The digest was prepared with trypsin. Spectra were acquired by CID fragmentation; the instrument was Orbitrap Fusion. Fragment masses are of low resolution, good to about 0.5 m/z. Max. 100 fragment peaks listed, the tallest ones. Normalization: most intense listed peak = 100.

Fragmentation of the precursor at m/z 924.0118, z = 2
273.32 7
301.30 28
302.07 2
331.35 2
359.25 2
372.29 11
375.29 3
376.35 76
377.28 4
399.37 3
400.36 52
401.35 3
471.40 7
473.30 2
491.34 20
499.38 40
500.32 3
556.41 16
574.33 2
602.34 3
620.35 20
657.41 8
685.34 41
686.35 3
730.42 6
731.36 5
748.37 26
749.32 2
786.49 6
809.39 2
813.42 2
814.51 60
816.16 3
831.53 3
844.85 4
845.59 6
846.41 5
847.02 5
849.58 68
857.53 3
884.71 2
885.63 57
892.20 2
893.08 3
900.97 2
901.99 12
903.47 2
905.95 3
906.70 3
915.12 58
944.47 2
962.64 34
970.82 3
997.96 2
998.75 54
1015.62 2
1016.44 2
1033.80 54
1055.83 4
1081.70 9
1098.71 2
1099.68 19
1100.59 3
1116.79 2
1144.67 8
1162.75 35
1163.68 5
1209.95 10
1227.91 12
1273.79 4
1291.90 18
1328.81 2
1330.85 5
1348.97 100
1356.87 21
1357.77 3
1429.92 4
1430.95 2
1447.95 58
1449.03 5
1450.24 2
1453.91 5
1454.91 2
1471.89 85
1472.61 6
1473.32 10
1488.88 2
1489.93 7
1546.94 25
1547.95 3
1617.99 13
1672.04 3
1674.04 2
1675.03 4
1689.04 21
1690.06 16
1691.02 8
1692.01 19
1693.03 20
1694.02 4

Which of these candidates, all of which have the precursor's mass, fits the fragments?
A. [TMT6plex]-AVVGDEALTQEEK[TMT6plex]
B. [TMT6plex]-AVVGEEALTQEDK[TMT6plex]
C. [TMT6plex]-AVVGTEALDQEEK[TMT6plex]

B

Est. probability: 0.99
Peak annotations:
a1+ 273.32
b1+ 301.30
a2+ 372.29
y1+ 376.35
y1+ M+1 377.28
b2+ 400.36
b2+ M+1 401.35
a3+ 471.40
y2+ 491.34
b3+ 499.38
b3+ M+1 500.32
b4+ 556.41
y3-H2O+ 602.34
y3+ 620.35
a5+ 657.41
b5+ 685.34
b5+ M+1 686.35
y4-H2O+ 730.42
y4+ 748.37
y4+ M+1 749.32
b6+ 814.51
y5-H2O+ 831.53
y5+ 849.58
b7+ 885.63
prec-H2O++ 915.12
y6+ 962.64
b8+ 998.75
y7-H2O+ 1015.62
y7+ 1033.80
b9-H2O+ 1081.70
b9+ 1099.68
b9+ M+1 1100.59
y8-H2O+ 1144.67
y8+ 1162.75
y8+ M+1 1163.68
b10+ 1227.91
y9-H2O+ 1273.79
y9+ 1291.90
y10-H2O+ 1330.85
y10+ 1348.97
b11+ 1356.87
b11+ M+1 1357.77
y11-H2O+ 1429.92
y11-H2O+ M+1 1430.95
y11+ 1447.95
y11+ M+1 1449.03
b12-H2O+ 1453.91
b12+ 1471.89
y12+ 1546.94
y12+ M+1 1547.95